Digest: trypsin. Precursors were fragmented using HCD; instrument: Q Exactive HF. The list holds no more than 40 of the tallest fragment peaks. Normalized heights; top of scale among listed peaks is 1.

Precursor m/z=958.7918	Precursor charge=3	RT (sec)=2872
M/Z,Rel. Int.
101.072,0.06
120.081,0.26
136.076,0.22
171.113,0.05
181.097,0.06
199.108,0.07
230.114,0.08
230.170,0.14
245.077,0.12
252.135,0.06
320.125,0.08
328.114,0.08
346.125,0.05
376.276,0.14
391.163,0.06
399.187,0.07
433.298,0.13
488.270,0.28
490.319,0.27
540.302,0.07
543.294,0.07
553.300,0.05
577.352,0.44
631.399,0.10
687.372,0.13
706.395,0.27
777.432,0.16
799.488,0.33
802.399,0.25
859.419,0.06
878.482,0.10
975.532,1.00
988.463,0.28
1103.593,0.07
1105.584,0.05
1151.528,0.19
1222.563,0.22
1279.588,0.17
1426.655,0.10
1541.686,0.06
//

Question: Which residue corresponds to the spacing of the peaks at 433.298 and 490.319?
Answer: The residue mass of glycine (G) is 57.021, which matches the gap of 57.021.

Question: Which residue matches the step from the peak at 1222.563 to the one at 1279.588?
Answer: A gap of 57.025 fits glycine (G), residue mass 57.021.

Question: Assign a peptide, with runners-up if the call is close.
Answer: [TMT6plex]-FYFN[Deamidated]GEYAGFDETQPTAESGGK[TMT6plex]
Match probability: 0.99
Competing matches: n/a

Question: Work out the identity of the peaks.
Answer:
Imm-Q 101.072
Imm-F 120.081
Imm-Y 136.076
internal PT-28 171.113
internal PT-18 181.097
internal PT 199.108
internal TQ 230.114
tag ion 230.170
internal DE 245.077
internal FN[Deamidated]G 320.125
internal DET-18 328.114
internal DET 346.125
y1 376.276
internal AGFD 391.163
internal PTAE 399.187
y2 433.298
y8^2 488.270
y3 490.319
b2 540.302
y9-18^2 543.294
y4 577.352
b3 687.372
y5 706.395
y6 777.432
b4 802.399
b5 859.419
y7 878.482
y8 975.532
b6 988.463
y9 1103.593
b7 1151.528
b8 1222.563
b9 1279.588
b10 1426.655
b11 1541.686

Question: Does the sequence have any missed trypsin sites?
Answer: No missed cleavages.

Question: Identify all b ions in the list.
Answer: b2, b3, b4, b5, b6, b7, b8, b9, b10 and b11.

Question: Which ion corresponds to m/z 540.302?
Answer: It is b2 at m/z 540.302: the first 2 residues (FY), charge 1+.